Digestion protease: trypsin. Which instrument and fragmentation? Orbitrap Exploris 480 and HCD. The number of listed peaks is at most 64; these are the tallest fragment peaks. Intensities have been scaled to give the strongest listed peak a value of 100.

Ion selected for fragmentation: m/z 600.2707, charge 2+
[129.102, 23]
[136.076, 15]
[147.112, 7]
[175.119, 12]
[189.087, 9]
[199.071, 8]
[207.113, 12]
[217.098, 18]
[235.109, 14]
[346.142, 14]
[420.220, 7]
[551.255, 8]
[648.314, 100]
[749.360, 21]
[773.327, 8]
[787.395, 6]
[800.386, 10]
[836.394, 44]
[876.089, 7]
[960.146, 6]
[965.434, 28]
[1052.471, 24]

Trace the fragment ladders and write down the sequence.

From precursor m/z 600.2707 and charge 2+, the neutral mass comes to 1198.527 Da.

y series | from C-terminus | start H2O + H+ (19.018):
y1 175.119: +156.101 = R
y 420.220: +245.101 = tentatively M + N, order unknown
y 551.255: +131.035 = M
y 648.314: +97.059 = P
y 749.360: +101.046 = T
y 836.394: +87.034 = S
y 965.434: +129.040 = E
y 1052.471: +87.037 = S
Between the last y ion and the whole peptide (MH+): 147.06 = F

Sequence with mass gaps: FSESTPM[245.101 Da]R.

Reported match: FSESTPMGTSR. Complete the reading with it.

245.101 = GTS (calculated 245.101)
Whole peptide: calculated 1198.529 Da, measured 1198.527.

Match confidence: almost certain, 99%
Assignments: 175.119 y1 | 420.220 y4 | 551.255 y5 | 648.314 y6 | 749.360 y7 | 836.394 y8 | 965.434 y9 | 1052.471 y10 | 235.109 b2 | 217.098 b2-H2O | 346.142 b3-H2O | 207.113 a2 | 189.087 internal ST